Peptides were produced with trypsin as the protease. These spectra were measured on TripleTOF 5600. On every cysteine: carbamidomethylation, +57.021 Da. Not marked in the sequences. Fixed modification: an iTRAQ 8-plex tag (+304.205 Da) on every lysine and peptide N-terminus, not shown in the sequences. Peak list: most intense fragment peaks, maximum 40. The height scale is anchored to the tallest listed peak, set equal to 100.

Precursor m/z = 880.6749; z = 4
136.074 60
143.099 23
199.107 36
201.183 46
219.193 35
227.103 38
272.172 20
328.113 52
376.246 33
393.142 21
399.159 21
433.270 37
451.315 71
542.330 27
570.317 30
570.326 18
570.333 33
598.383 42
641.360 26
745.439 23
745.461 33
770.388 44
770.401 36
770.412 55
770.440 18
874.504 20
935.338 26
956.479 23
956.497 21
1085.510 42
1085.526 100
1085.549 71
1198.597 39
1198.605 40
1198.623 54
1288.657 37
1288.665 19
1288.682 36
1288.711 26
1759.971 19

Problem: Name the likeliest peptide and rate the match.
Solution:
* AGHAEWELPDDAGSYNDVPESTEFFK | almost certain

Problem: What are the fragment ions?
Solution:
y1 +K: 451.32
y2 +F: 598.38
y3 +F: 745.46
y4 +E: 874.50
y8: 1288.67
b1 +A: 376.25
b2 +G: 433.27
b3 +H: 570.33
b4 +A: 641.36
b5 +E: 770.41
b6 +W: 956.50
b7 +E: 1085.53
b8 +L: 1198.62
a3: 542.33
int. PE-CO: 199.11
int. PE: 227.10
int. PDD: 328.11
int. YND: 393.14
immonium Y: 136.07

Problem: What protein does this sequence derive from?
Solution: Beta-amylase (Ahy_B03g067031, A0A445A5U4), residues 283 to 308; number of other genes with the same peptide: 1.

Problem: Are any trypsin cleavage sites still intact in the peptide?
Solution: The peptide contains none.

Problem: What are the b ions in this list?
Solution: b1, b2, b3, b4, b5, b6, b7 and b8.

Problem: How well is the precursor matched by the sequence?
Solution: Calculation gives m/z 880.6755, hence an error of -0.6 ppm.